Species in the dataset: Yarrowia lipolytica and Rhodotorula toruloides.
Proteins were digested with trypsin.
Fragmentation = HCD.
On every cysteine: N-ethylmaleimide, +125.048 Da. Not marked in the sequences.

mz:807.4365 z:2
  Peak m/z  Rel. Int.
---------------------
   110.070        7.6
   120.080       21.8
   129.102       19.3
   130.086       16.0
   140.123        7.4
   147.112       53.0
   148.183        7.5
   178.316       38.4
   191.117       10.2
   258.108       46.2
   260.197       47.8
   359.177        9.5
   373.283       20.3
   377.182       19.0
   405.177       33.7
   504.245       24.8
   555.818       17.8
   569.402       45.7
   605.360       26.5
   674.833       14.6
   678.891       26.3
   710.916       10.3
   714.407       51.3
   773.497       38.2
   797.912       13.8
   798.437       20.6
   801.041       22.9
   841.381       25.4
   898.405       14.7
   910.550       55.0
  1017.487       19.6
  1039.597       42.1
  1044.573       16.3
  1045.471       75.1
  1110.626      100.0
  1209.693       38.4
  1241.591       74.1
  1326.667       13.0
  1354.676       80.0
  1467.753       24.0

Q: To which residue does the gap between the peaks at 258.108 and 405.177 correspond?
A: Here the gap is 147.069, a match for phenylalanine (F) with its residue mass of 147.068.

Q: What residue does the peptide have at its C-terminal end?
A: K (lysine).

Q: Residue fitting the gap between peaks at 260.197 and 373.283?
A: Taking the difference yields 113.086, in agreement with leucine or isoleucine (L/I), residue mass 113.084.

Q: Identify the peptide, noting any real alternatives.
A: {"ADAFVAEHGFPVIIK": 0.99}

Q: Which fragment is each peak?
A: 110.070 (H immonium), 120.080 (F immonium), 129.102 (y1-18), 130.086 (y1-17), 147.112 (y1), 258.108 (b3), 260.197 (y2), 373.283 (y3), 377.182 (a4), 405.177 (b4), 504.245 (b5), 555.818 (y10^2), 569.402 (y5), 605.360 (y11^2), 678.891 (y12^2), 714.407 (y13^2), 773.497 (y7), 798.437 (precursor-18^2), 841.381 (b8), 898.405 (b9), 910.550 (y8), 1039.597 (y9), 1045.471 (b10), 1110.626 (y10), 1209.693 (y11), 1241.591 (b12), 1354.676 (b13), 1467.753 (b14)

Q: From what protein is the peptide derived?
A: Pyruvate carboxylase (RHTO0S_04e00980g, A0A061ANB3, Rhodotorula toruloides), residues 181 to 195; it is shared, with other genes numbering 2.

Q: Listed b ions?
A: b3, b4, b5, b8, b9, b10, b12, b13 and b14.

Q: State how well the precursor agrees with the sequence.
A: The m/z calculates to 807.4379, so the error is -1.8 ppm.

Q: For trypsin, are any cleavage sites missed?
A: No missed sites.